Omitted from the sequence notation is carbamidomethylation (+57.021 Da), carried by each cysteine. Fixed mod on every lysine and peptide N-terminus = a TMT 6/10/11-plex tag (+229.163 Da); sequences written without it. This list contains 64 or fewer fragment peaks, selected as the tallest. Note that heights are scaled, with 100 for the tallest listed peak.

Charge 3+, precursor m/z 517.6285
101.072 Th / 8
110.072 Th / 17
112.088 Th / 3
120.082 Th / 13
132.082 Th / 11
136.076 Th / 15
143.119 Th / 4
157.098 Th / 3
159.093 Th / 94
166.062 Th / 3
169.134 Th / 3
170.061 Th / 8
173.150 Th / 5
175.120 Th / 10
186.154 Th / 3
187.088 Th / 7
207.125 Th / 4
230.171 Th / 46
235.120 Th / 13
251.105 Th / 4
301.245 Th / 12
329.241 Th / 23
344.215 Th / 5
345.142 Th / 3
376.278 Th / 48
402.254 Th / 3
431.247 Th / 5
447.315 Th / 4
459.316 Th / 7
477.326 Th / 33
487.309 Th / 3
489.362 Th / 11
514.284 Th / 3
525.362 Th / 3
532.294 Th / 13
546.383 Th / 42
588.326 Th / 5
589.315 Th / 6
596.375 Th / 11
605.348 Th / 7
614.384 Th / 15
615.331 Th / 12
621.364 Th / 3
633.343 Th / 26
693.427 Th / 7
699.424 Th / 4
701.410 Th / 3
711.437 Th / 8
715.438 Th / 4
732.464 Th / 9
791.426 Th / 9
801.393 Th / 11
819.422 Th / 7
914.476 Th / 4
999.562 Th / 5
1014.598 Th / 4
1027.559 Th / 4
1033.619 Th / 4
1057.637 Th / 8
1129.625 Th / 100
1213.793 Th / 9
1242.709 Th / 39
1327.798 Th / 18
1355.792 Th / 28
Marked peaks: 376.278 y(1), 489.362 y(2), 546.383 y(3), 732.464 y(4), 344.215 b(1), 431.247 b(2), 532.294 b(3), 633.343 b(4), 819.422 b(5), 715.438 y(4)-NH3, 514.284 b(3)-H2O, 615.331 b(4)-H2O, 605.348 a(4), 791.426 a(5), 159.093 imm(W), 230.171 intact tag
Rank 1: NSTTWWGLK
Confidence: secure, 99%
PTMs: only the fixed ones; Formula: C67[13C]8H113N15[15N]2O18; Calculated monoisotopic mass: 1549.8659 Da; Bond coverage: 8 of 8; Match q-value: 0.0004; Source protein: ABC-type transporter, periplasmic component (H16_A0935, Q0KD40)

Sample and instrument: The sample was sourced from Cupriavidus necator H16. Cells lysed in urea or heated over a 30–100 °C gradient then lysed; tryptic digestion, TMT-10plex labelling for thermal profiling; nano-LC C18, 300 min gradient; Q Exactive positive mode, top-12 DDA HCD; MaxQuant search. Sample details: strain: H16; material: cells. Cleaved with trypsin. MS used: Q Exactive. The software merged each recognised isotope cluster into one peak at charge 1.